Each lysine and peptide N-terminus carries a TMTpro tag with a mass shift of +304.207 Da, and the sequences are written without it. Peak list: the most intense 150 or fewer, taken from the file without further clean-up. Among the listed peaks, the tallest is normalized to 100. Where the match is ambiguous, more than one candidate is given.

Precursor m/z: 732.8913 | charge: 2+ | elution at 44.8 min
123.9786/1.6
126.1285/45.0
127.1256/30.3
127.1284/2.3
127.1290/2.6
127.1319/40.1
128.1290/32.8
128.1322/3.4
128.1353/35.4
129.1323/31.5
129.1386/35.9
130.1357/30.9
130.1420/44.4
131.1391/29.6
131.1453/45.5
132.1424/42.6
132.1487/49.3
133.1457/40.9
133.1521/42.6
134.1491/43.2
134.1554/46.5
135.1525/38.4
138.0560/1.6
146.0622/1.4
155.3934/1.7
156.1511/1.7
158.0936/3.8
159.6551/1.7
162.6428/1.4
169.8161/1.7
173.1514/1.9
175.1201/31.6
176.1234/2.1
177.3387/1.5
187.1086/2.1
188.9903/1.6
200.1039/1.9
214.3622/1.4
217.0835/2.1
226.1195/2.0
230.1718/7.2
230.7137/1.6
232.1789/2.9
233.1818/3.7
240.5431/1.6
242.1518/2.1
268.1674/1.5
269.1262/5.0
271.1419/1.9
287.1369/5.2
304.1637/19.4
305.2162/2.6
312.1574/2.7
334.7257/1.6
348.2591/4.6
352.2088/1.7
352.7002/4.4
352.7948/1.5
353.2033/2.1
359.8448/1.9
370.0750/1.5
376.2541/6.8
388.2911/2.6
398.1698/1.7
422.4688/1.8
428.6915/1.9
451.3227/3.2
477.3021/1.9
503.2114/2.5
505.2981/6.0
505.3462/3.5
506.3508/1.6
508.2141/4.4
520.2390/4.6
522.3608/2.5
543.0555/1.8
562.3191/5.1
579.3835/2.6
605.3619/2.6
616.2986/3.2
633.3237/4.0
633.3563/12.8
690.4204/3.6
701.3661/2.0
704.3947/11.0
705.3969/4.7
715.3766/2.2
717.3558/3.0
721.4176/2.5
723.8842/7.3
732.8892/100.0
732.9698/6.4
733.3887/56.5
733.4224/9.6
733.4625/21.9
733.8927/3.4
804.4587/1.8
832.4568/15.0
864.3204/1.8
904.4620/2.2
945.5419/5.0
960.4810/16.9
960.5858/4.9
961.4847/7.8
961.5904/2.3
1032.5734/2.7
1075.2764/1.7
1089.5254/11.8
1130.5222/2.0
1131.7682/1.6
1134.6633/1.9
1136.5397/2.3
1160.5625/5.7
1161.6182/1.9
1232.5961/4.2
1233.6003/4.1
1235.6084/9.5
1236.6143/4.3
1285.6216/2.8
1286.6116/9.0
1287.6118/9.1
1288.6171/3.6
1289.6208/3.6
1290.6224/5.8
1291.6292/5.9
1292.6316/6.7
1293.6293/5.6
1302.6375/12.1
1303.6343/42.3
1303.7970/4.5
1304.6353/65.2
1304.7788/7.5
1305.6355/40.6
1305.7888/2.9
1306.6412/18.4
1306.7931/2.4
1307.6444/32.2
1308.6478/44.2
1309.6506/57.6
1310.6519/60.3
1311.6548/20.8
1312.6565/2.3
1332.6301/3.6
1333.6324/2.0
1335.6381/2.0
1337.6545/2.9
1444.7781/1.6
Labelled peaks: y1 +R = 175.1201, y2 +E = 304.1637, y4 +SE = 520.2390, y5 +L = 633.3237, y9 = 960.4810, y10 +E = 1089.5254, b1 +A = 376.2541, b2 +E = 505.2981, b3 +G = 562.3191, b4 +A = 633.3563, b5 +A = 704.3947, b6 +Q = 832.4568, b7 +L = 945.5419, b8 +S = 1032.5734, b9 +E = 1161.6182, y1-NH3 = 158.0936, y2-NH3 = 287.1369, y4-NH3 = 503.2114, y5-NH3 = 616.2986, a1 = 348.2591, a2 = 477.3021, a4 = 605.3619, a6 = 804.4587, precursor-H2O++ = 723.8842, precursor++ = 732.8892, internal GAA = 200.1039, internal AAQ = 271.1419, cleaved tag = 305.2162, reporter = 126.1285, reporter = 127.1256, reporter = 127.1284, reporter = 127.1290, reporter = 127.1319, reporter = 128.1290, reporter = 128.1322, reporter = 128.1353, reporter = 129.1323, reporter = 129.1386, reporter = 130.1357, reporter = 130.1420, reporter = 131.1391, reporter = 131.1453, reporter = 132.1424, reporter = 132.1487, reporter = 133.1457, reporter = 133.1521, reporter = 134.1491, reporter = 134.1554, reporter = 135.1525, y1 isotope = 176.1234, b5 isotope = 705.3969, precursor++ isotope = 733.3887, precursor++ 2nd isotope = 733.8927, y9 isotope = 961.4847
First choice: AEGAAQLSEER (very high)
Modifications: only the fixed ones
Formula: C54[13C]7H102N16[15N]2O23
Share of listed intensity explained: 62%
Backbone bonds with an ion: 10 of 10
Measured neutral mass: 1463.768 Da

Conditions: The sample was taken from Mus musculus. Experimental condition: run type: fraction series; material: hippocampus; fraction: 15. The peptides come from proteins digested with trypsin. Data were collected with HCD fragmentation on Orbitrap Exploris 480.